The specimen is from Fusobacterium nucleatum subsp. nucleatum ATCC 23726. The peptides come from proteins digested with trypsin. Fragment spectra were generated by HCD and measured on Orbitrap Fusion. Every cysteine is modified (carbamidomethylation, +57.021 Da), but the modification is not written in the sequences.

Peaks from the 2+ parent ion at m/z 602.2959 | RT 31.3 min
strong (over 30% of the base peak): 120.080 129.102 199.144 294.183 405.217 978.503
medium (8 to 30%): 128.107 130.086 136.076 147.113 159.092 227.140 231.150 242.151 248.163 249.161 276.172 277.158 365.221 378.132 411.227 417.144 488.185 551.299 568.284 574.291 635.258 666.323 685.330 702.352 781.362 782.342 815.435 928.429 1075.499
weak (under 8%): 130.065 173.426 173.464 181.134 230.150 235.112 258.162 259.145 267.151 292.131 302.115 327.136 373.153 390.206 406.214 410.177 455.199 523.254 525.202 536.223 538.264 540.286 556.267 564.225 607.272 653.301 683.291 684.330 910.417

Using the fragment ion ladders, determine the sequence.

Precursor: m/z 602.2959; charge: 2+; neutral mass: 1202.577 Da.

y fragments, read from the C-terminus, starting with one water and one proton (19.018):
y1 147.113: +128.095 = K
y2 294.183: +147.070 = F
y3 365.221: +71.038 = A
y4 551.299: +186.078 = W
y5 666.323: +115.024 = D
y6 781.362: +115.039 = D
y7 928.429: +147.067 = F
y8 1075.499: +147.070 = F
From the final y ion to the whole peptide (MH+): 128.09 = K

The b series goes from the N-terminus, and its starting value is a proton (1.007):
b2 276.172: +275.165 = a gap that fits F + K (order open)
b4 538.264: +262.092 = a gap that fits D + F, or M + M (order open)
b5 653.301: +115.037 = D
b7 910.417: +257.116 = a gap that fits A + W, or E + Q (order open)
Step from the final b ion to the whole peptide (MH+ - H2O): 275.16 = a gap that fits F + K (order open)

For the matched peptide, KFFDDWAFK, the calculated mass is 1202.576 Da.

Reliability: confident, 99%
Fragment matches:
* 147.113 = y1
* 294.183 = y2
* 365.221 = y3
* 551.299 = y4
* 666.323 = y5
* 781.362 = y6
* 928.429 = y7
* 1075.499 = y8
* 276.172 = b2
* 538.264 = b4
* 653.301 = b5
* 910.417 = b7
* 129.102 = y1-H2O
* 130.086 = y1-NH3
* 277.158 = y2-NH3
* 258.162 = b2-H2O
* 259.145 = b2-NH3
* 406.214 = b3-NH3
* 373.153 = int(DWA)
* 378.132 = int(FDD)
* 417.144 = int(DDW)
* 525.202 = int(FFDD)
* 120.080 = F immonium
* 159.092 = W immonium